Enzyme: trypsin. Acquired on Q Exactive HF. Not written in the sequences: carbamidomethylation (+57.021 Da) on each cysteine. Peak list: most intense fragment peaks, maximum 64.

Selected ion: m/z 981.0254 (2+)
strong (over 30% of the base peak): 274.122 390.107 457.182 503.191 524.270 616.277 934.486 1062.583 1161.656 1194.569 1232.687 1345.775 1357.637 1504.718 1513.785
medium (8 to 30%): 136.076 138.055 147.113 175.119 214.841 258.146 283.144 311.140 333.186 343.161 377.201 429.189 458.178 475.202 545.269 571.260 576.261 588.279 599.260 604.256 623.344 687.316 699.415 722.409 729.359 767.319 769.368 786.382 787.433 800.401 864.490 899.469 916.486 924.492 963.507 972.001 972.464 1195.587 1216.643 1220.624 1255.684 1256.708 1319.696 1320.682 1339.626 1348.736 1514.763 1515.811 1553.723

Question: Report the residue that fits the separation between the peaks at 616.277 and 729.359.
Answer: The gap comes to 113.082. The residue that fits is leucine or isoleucine (L/I), residue mass 113.084.

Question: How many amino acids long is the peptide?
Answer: Residue count: 17.

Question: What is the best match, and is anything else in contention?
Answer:
  ICNDIIAVKPDVVFTEK - 99%

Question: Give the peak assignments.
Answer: [(147.113, "y1"), (377.201, "y3"), (524.270, "y4"), (623.344, "y5"), (722.409, "y6"), (934.486, "y8"), (1062.583, "y9"), (1161.656, "y10"), (1232.687, "y11"), (1345.775, "y12"), (924.492, "y16^2"), (274.122, "b2"), (503.191, "b4"), (616.277, "b5"), (729.359, "b6"), (800.401, "b7"), (899.469, "b8"), (258.146, "y2-18"), (916.486, "y8-18"), (1320.682, "b12-18"), (588.279, "a5"), (343.161, "int. NDI"), (390.107, "int. CND")]

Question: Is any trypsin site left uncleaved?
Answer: Missed sites: 0.

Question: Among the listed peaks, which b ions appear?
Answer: b2, b4, b5, b6, b7 and b8.

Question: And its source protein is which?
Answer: T-complex protein 1 subunit gamma (A0A7M6UMW5), residues 281 to 297.

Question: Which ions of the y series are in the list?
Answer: y1, y3, y4, y5, y6, y8, y9, y10, y11, y12 and y16.